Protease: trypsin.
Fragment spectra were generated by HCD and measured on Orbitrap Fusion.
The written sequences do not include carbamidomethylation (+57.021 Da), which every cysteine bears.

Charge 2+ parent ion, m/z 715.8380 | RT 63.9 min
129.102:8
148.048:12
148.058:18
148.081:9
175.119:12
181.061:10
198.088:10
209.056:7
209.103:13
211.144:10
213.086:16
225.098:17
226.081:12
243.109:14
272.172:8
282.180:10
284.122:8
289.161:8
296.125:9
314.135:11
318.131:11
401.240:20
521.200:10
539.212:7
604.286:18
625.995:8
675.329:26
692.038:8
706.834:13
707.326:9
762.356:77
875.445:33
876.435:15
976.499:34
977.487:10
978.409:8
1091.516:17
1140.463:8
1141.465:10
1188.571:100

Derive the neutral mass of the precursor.
1429.661 Da, calculated as (m/z − 1.00728) × 2.

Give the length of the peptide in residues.
13 residues.

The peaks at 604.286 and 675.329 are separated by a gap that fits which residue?
Here the gap is 71.043, a match for alanine (A) with its residue mass of 71.037.

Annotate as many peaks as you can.
* 175.119 = y(1) +R
* 272.172 = y(2) +P
* 604.286 = y(5) +MSN
* 675.329 = y(6) +A
* 762.356 = y(7) +S
* 875.445 = y(8) +L
* 976.499 = y(9) +T
* 1091.516 = y(10) +D
* 1188.571 = y(11) +P
* 243.109 = b(2) +QN
* 225.098 = b(2)-H2O
* 226.081 = b(2)-NH3
* 539.212 = b(5)-NH3
* 706.834 = p-H2O(2+)
* 707.326 = p-NH3(2+)
* 213.086 = int(PD)
* 296.125 = int(PDT-H2O)
* 314.135 = int(PDT)

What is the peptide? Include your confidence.
1. QNPDTLSAMSNPR (99%)

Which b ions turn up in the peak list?
b2.

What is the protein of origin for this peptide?
Ubiquilin-1 (UBQLN1, Q9UMX0), residues 446 to 458; it is shared, with other genes numbering 1.

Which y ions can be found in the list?
y1, y2, y5, y6, y7, y8, y9, y10 and y11.